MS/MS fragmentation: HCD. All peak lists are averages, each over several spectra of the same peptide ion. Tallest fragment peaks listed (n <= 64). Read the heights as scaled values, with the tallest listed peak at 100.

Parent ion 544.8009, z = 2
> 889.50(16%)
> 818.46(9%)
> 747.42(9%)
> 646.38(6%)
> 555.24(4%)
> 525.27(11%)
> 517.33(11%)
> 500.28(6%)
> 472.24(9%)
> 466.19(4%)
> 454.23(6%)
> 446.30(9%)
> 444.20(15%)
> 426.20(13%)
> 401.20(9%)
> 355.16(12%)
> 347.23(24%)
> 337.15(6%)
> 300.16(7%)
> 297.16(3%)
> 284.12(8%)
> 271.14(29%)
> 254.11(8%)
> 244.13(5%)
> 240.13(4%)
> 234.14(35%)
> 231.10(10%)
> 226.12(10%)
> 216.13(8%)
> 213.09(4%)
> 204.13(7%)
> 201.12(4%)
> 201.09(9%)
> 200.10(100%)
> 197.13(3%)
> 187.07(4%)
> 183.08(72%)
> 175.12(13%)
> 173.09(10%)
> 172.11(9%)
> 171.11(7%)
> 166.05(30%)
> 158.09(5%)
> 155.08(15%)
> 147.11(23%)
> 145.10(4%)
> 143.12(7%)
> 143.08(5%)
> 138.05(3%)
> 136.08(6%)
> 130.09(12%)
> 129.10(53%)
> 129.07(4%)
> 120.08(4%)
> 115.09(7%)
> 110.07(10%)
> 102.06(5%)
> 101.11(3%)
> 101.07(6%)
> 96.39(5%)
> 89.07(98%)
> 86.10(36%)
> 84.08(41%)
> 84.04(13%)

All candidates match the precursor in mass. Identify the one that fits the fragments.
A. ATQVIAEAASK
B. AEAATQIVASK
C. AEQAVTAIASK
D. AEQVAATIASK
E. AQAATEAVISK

Choice E (AQAATEAVISK). Matches among the b and y ions: 3 for A, 5 for B, 3 for C, 3 for D and 11 for E.

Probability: 99%
Ions assigned: imm. E-H2O = 84.04; imm. K-NH3 = 84.08; imm. L/I = 86.10; imm. Q = 101.07; imm. K = 101.11; imm. E = 102.06; int AA-CO = 115.09; y1-H2O = 129.10; y1-NH3 = 130.09; int AA = 143.08; int AV-CO = 143.12; int AT-CO = 145.10; y1 = 147.11; int AT-H2O = 155.08; int AV = 171.11; a2 = 172.11; int AT = 173.09; b2-NH3 = 183.08; b2 = 200.10; int EA = 201.09; int IS = 201.12; int TE-H2O = 213.09; y2-H2O = 216.13; int AAT-H2O = 226.12; int TE = 231.10; y2 = 234.14; int AAT = 244.13; b3-NH3 = 254.11; b3 = 271.14; int EAV = 300.16; y3 = 347.23; int TEAV = 401.20; b5-NH3 = 426.20; y4 = 446.30; y10-H2O(2+) = 500.28; y5 = 517.33; b6-NH3 = 555.24; y6 = 646.38; y7 = 747.42; y8 = 818.46; y9 = 889.50